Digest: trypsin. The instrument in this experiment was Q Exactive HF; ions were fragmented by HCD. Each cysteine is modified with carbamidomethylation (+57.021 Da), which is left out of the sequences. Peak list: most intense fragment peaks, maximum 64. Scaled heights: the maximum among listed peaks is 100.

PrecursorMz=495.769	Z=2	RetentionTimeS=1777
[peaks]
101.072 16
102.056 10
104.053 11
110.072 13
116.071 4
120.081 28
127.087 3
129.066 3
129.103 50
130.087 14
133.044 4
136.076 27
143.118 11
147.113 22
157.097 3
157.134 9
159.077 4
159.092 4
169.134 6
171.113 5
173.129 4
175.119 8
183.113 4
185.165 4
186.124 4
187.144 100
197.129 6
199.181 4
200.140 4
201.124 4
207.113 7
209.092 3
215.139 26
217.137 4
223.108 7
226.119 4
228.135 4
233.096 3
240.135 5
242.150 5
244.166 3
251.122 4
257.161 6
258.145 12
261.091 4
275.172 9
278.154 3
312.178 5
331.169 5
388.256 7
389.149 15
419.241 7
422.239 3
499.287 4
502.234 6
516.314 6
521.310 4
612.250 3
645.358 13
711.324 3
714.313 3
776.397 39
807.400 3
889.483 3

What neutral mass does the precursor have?
It comes to 989.523 Da, via (m/z − 1.00728) × 2.

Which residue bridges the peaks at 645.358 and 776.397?
They sit 131.039 apart, and that matches methionine (M) (residue mass 131.040).

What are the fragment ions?
147.113,y1 +K
275.172,y2 +Q
388.256,y3 +L
516.314,y4 +Q
645.358,y5 +E
776.397,y6 +M
889.483,y7 +L
215.139,b2 +TL
129.103,y1-H2O
130.087,y1-NH3
257.161,y2-H2O
258.145,y2-NH3
499.287,y4-NH3
197.129,b2-H2O
187.144,a2
233.096,int(ME-CO)
242.150,int(QL)
261.091,int(ME)
389.149,int(MEQ)
502.234,int(LMEQ)
101.072,imm. Q
102.056,imm. E
104.053,imm. M

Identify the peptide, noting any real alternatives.
TLMEQLQK
Assignment confidence: 99%

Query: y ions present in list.
y1, y2, y3, y4, y5, y6 and y7.